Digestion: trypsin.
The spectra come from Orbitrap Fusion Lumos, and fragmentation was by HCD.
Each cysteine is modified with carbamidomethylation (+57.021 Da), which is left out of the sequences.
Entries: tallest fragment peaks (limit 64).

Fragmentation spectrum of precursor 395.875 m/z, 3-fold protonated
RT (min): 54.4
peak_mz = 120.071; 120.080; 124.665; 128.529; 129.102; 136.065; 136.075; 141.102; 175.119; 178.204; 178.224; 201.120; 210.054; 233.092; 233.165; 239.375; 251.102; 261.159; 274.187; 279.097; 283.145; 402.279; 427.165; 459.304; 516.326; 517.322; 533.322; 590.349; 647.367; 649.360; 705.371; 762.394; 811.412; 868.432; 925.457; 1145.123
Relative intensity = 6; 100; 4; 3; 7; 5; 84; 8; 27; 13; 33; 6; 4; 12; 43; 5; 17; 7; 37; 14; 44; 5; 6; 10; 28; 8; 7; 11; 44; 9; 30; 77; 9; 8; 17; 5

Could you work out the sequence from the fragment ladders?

The neutral mass is 1184.603 Da for the 3+ precursor at m/z 395.875.

We read the y series from the C-terminus, starting from water plus a proton (19.018):
y1 175.119: +156.101 = R
y2 274.187: +99.068 = V
y(n) 516.326: +242.139 = possibly E + L/I, or K + N (order not shown)
y(n) 647.367: +131.041 = M
y(n) 762.394: +115.027 = D
y(n) 925.457: +163.063 = Y
Step from the last y ion to MH+: 260.15 = possibly F + L/I (order not shown)

These singly charged ions give only part of the sequence: <gap 260.15>YDM<gap 242.139>VR.

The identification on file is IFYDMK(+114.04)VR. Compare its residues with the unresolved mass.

The gap of 260.15 is IF, calculated 260.152.
The gap of 242.139 is K(+114.04), calculated 242.138.
Peptide mass: 1184.601 Da (calculated).

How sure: near certain, 99%
Annotation: 175.119 (y1); 274.187 (y2); 516.326 (y3); 647.367 (y4); 762.394 (y5); 925.457 (y6); 261.159 (b2); 233.165 (a2); 251.102 (internal-YD-CO); 279.097 (internal-YD); 120.080 (Imm-F); 136.075 (Imm-Y)